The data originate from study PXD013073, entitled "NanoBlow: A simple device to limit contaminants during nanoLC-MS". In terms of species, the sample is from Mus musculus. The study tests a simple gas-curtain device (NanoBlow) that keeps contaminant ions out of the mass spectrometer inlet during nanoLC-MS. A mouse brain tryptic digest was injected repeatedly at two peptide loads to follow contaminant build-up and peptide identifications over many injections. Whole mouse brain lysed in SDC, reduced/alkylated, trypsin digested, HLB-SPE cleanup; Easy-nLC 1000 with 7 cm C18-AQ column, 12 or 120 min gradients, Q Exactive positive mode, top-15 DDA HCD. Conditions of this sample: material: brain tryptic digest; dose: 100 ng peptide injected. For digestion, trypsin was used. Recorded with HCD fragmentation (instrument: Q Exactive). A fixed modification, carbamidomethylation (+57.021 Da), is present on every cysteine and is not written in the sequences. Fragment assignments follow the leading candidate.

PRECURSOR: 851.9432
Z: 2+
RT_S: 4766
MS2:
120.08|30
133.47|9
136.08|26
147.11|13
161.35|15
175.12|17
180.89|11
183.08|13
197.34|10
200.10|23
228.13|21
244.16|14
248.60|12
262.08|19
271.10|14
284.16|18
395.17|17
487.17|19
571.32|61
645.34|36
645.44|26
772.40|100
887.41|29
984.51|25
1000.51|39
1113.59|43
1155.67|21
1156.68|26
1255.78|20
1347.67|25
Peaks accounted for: 120.08 -> imm. F; 175.12 -> y1; 200.10 -> internal-AQ; 228.13 -> b3; 772.40 -> y7; 887.41 -> y8; 1000.51 -> y9; 1113.59 -> y10; 1347.67 -> y12
Peptide: GGLQSFLLDPAQTEAR
Chance of being right: 90%
Modified residues: none; Molecular formula: C74H119N21O25; Precursor error: +1.9 ppm; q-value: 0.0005; From protein: Erythrocyte membrane protein band 4.1 like 1 (Epb41l1, E9PV14)